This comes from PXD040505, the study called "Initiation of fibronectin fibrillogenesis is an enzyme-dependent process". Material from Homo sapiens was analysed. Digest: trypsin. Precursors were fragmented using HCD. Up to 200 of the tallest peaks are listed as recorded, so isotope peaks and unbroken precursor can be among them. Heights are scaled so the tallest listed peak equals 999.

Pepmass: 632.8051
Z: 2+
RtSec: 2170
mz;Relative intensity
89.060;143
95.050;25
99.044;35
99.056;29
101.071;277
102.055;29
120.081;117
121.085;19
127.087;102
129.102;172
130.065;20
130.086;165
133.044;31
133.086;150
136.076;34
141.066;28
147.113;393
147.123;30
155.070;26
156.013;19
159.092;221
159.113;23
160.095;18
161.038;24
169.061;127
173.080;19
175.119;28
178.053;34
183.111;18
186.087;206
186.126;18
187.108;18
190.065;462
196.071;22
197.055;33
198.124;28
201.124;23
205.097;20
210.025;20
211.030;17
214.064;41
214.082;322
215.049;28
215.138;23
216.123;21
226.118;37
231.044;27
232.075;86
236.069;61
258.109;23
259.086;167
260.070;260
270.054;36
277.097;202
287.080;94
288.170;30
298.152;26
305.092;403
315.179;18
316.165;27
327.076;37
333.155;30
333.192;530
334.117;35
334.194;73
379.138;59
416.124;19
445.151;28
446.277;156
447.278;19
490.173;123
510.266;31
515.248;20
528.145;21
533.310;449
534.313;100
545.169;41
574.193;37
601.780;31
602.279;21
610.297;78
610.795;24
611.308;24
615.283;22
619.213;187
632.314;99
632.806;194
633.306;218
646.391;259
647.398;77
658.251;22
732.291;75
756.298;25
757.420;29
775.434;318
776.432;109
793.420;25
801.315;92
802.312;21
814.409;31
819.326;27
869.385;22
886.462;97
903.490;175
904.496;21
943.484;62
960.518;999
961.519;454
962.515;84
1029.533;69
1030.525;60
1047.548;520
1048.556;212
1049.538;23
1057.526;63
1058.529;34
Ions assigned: 147.113 y(1), 333.192 y(2), 446.277 y(3), 533.310 y(4), 646.391 y(5), 775.434 y(6), 903.490 y(7), 960.518 y(8), 1047.548 y(9), 305.092 b(2), 490.173 b(4), 619.213 b(5), 732.291 b(6), 819.326 b(7), 129.102 y(1)-H2O, 130.086 y(1)-NH3, 315.179 y(2)-H2O, 316.165 y(2)-NH3, 757.420 y(6)-H2O, 886.462 y(7)-NH3, 943.484 y(8)-NH3, 1029.533 y(9)-H2O, 287.080 b(2)-H2O, 801.315 b(7)-H2O, 190.065 a(1), 277.097 a(2), 334.117 a(3), 632.806 parent²⁺, 183.111 internal LS-H2O, 186.087 internal GQ, 201.124 internal LS, 258.109 internal QE, 101.071 imm(Q), 102.055 imm(E), 133.044 imm(C(cam)), 159.092 imm(W), 160.095 imm(W) 13C, 334.194 y(2) 13C, 447.278 y(3) 13C, 534.313 y(4) 13C, 633.306 parent²⁺ 13C, 647.398 y(5) 13C, 776.432 y(6) 13C, 802.312 b(7)-H2O 13C, 904.496 y(7) 13C, 961.519 y(8) 13C, 962.515 y(8) 13C2, 1048.556 y(9) 13C
Rank 1: (cam)-C(cam)SGQELSLWK
Confidence in the match: 75%
Lower-ranked matches: anything else (25%)